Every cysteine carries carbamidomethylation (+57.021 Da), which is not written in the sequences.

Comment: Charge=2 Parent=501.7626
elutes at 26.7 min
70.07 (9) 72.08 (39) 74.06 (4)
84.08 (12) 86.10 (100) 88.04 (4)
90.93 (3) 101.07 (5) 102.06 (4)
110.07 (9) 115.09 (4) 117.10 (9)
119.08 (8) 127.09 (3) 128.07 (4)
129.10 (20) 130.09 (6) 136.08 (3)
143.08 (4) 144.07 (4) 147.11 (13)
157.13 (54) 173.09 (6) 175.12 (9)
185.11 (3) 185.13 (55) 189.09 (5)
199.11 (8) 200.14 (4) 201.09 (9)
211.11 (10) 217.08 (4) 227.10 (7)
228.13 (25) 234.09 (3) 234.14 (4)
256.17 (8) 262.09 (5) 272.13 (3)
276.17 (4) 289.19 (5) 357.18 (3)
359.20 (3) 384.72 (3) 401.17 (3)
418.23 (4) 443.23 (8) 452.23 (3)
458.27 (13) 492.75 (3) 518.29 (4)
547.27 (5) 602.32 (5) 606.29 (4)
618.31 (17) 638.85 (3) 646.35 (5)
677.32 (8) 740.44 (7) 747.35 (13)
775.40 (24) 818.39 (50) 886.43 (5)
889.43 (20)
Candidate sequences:
1. LAAEAEEAAK: fairly high
PTMs: none
Calculated monoisotopic mass: 1001.5029 Da
Precursor error: +7.7 ppm
Share of listed intensity explained: 59%
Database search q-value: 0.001
Source protein: Pas-4 (WBGene00096042, A0A2A6BW87)
Position in protein: 243-252
Stretches of unproven order: none
Ions assigned: immonium K-NH3 = 84.08, immonium L/I = 86.10, immonium E = 102.06, int AA-CO = 115.09, y1-H2O = 129.10, y1-NH3 = 130.09, int AA = 143.08, y1 = 147.11, a2 = 157.13, int AE-CO = 173.09, b2 = 185.13, y2-H2O = 200.14, int AE = 201.09, b3 = 256.17, int AAE = 272.13, y3 = 289.19, int AEAE = 401.17, y4 = 418.23, precursor-H2O(2+) = 492.75, y5 = 547.27, y6 = 618.31, y7 = 747.35, y8 = 818.39, y9 = 889.43

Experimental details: The study covers Caenorhabditis briggsae and Pristionchus pacificus. Protease for the digest: trypsin. Measured on Q Exactive Plus (HCD).